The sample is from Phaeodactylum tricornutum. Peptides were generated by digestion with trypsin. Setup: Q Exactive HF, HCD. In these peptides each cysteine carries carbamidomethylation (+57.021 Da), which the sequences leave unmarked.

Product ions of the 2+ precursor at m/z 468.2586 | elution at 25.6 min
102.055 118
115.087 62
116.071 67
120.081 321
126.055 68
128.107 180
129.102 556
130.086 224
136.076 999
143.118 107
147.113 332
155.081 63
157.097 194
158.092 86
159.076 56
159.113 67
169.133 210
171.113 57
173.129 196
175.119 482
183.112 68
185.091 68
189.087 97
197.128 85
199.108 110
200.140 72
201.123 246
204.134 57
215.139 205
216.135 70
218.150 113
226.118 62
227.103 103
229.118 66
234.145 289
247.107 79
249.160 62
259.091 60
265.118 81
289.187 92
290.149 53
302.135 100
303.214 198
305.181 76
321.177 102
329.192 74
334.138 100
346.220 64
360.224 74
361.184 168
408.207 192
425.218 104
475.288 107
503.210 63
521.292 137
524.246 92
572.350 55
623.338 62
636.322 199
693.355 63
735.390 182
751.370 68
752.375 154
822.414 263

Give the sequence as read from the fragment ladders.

Since the precursor at m/z 468.2586 has charge 2+, its neutral mass is 934.503 Da.

y ions in order from the C-terminus, measured from water plus a proton (19.018):
y1 147.113: +128.095 = K
y2 234.145: +87.032 = S
y3 321.177: +87.032 = S
y4 408.207: +87.030 = S
y5 521.292: +113.085 = L/I
y6 636.322: +115.030 = D
y7 735.390: +99.068 = V
y8 822.414: +87.024 = S
How far from the last y ion to MH+? 113.10 = L/I

The peptide in the match is ISVDLSSSK, at 934.497 Da by calculation. These steps cannot tell L from I.

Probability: 0.90
Ion assignments:
129.102  y1-H2O
130.086  y1-NH3
147.113  y1
173.129  a2
183.112  b2-H2O
201.123  b2
216.135  y2-H2O
234.145  y2
302.135  internal SVD
321.177  y3
408.207  y4
521.292  y5
636.322  y6
735.390  y7
822.414  y8